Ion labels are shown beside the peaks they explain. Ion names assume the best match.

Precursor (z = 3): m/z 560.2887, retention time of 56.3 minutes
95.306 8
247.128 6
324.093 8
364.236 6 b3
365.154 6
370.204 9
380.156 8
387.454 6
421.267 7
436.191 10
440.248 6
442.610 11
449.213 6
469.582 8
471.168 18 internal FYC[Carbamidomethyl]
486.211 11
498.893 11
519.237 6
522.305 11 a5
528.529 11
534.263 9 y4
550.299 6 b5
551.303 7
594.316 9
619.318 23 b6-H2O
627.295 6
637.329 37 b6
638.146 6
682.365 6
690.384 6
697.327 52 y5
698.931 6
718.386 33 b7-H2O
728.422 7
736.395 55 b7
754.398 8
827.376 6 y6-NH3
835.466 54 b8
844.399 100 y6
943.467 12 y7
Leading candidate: ILHGESVVFYC[Carbamidomethyl]LNK
How sure: confident
Chemical formula: C77H119N19O21S
Monoisotopic mass: 1677.8549 Da
Explained intensity: 68%
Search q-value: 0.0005
From protein: Beta-2-glycoprotein 1 (LOC106564884, A0A1S3L7A3)
Order not shown by the fragments: I1-H3, G4-E5, C11-K14

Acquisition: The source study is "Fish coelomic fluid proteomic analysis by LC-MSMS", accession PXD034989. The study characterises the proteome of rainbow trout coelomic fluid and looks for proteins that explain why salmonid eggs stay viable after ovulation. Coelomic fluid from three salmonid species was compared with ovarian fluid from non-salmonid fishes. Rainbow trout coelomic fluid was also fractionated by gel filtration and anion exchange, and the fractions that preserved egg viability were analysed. Digested with trypsin. Source instrument: timsTOF Pro.